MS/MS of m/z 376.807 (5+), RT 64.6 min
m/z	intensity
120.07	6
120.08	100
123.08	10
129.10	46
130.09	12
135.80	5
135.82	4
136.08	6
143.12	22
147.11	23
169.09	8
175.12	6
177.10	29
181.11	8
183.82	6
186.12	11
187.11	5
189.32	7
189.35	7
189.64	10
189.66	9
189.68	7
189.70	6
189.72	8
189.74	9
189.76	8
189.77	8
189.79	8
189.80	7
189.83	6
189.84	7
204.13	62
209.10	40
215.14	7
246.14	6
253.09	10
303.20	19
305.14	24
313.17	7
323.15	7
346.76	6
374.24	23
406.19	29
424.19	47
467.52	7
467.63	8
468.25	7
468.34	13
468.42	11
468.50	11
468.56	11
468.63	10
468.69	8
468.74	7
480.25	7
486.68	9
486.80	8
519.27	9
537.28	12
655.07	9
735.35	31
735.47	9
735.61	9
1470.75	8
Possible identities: {"HANTLITAVHDSFVAVGK": "99%"}
PTMs: none
Formula: C84H134N24O25
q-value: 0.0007
Protein's organism: Homo sapiens
Measured neutral mass: 1878.999 Da
Interpreted peaks:
120.07	6	unassigned
120.08	100	imm F
123.08	10	unassigned
129.10	46	y1-H2O+
130.09	12	y1-NH3+
135.80	5	unassigned
135.82	4	unassigned
136.08	6	unassigned
143.12	22	unassigned
147.11	23	y1+
169.09	8	unassigned
175.12	6	unassigned
177.10	29	unassigned
181.11	8	a2+
183.82	6	unassigned
186.12	11	y2-H2O+
187.11	5	y2-NH3+
189.32	7	unassigned
189.35	7	unassigned
189.64	10	unassigned
189.66	9	unassigned
189.68	7	unassigned
189.70	6	unassigned
189.72	8	unassigned
189.74	9	unassigned
189.76	8	unassigned
189.77	8	unassigned
189.79	8	unassigned
189.80	7	unassigned
189.83	6	unassigned
189.84	7	unassigned
204.13	62	y2+
209.10	40	b2+
215.14	7	int(TL)
246.14	6	unassigned
253.09	10	int(HD)
303.20	19	y3+
305.14	24	b3-H2O+
313.17	7	unassigned
323.15	7	b3+
346.76	6	unassigned
374.24	23	y4+
406.19	29	b4-H2O+
424.19	47	b4+
467.52	7	unassigned
467.63	8	unassigned
468.25	7	unassigned
468.34	13	unassigned
468.42	11	unassigned
468.50	11	unassigned
468.56	11	unassigned
468.63	10	unassigned
468.69	8	unassigned
468.74	7	unassigned
480.25	7	y9++
486.68	9	unassigned
486.80	8	unassigned
519.27	9	b5-H2O+
537.28	12	b5+
655.07	9	unassigned
735.35	31	unassigned
735.47	9	unassigned
735.61	9	unassigned
1470.75	8	unassigned

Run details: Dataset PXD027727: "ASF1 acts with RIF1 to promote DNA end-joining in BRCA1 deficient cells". The material is from Homo sapiens. The sample: strain: HEK293T; material: cells; genotype: SFB tag knock-in at endogenous RIF1 N-terminus; treatment: bait: SFB-RIF1; extract: chromatin fraction, tandem affinity purification. Cleavage enzyme: trypsin. Spectra were recorded on Q Exactive HF using HCD fragmentation.